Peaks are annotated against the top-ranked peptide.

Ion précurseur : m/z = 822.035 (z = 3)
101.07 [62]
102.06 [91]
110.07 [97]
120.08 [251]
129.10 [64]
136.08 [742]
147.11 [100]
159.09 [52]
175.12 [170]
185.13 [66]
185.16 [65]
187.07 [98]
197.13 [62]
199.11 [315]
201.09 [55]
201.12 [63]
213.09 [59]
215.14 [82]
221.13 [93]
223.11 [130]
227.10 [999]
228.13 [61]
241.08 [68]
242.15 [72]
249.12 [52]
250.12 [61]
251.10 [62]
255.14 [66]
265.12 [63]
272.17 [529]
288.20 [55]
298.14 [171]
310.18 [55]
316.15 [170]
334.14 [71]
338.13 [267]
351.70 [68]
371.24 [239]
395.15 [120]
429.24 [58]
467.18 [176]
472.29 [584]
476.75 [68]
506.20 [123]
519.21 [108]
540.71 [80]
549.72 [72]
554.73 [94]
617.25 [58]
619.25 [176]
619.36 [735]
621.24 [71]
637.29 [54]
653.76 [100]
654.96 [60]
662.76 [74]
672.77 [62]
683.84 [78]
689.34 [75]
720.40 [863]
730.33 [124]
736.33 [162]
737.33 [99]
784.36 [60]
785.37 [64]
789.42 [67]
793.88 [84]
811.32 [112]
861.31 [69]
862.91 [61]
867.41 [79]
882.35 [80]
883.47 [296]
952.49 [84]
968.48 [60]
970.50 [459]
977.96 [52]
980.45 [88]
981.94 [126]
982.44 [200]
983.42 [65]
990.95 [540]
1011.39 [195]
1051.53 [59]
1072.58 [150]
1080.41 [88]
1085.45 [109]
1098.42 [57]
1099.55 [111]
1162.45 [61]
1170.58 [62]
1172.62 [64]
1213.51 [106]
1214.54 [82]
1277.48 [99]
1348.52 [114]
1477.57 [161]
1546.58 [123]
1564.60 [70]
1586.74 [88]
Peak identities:
* 175.12 = y1 +R
* 272.17 = y2 +P
* 371.24 = y3 +V
* 472.29 = y4 +T
* 619.36 = y5 +F
* 310.18 = y5^2
* 720.40 = y6 +T
* 883.47 = y7 +Y
* 970.50 = y8 +S
* 1099.55 = y9 +E
* 1170.58 = y10 +A
* 1586.74 = y14
* 793.88 = y14^2
* 990.95 = y17^2 +PC[Carbamidomethyl]H
* 736.33 = y19^3 +PE
* 255.14 = y2-17
* 228.13 = y4-17^2
* 351.70 = y6-18^2
* 952.49 = y8-18
* 476.75 = y8-18^2
* 785.37 = y14-17^2
* 981.94 = y17-18^2
* 982.44 = y17-17^2
* 241.08 = b2-17
* 338.13 = b3-17
* 467.18 = b4-17
* 861.31 = b7-17
* 1162.45 = b10-17
* 1277.48 = b11-17
* 1348.52 = b12-17
* 1477.57 = b13-17
* 1564.60 = b14-17
* 101.07 = a1
* 187.07 = internal DA
* 197.13 = internal VP
* 199.11 = internal EP-28
* 201.09 = internal AE
* 201.12 = internal TV
* 221.13 = internal TF-28
* 223.11 = internal SY-28
* 227.10 = internal EP
* 249.12 = internal TF
* 251.10 = internal SY
* 265.12 = internal YT
* 334.14 = internal FDA
* 395.15 = internal PC[Carbamidomethyl]H
* 617.25 = internal PGFDAE
* 621.24 = internal PEPC[Carbamidomethyl]H
* 102.06 = immonium E
* 110.07 = immonium H
* 120.08 = immonium F
* 136.08 = immonium Y
ID: QEPEPC[Carbamidomethyl]HPGFDAESYTFTVPR, probability 99%
Theoretical neutral mass: 2463.0801 Da
Share of listed intensity explained: 71%
Cleavages seen: 13 of 20
Source protein: Cadherin-1 (CDH1, P12830)
Location: 23-43
Organism: Homo sapiens
Precursor neutral mass: 2463.083 Da

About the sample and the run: The sample was obtained from Homo sapiens. The sample: material: primary fallopian tube epithelial cells. Frag. method: HCD.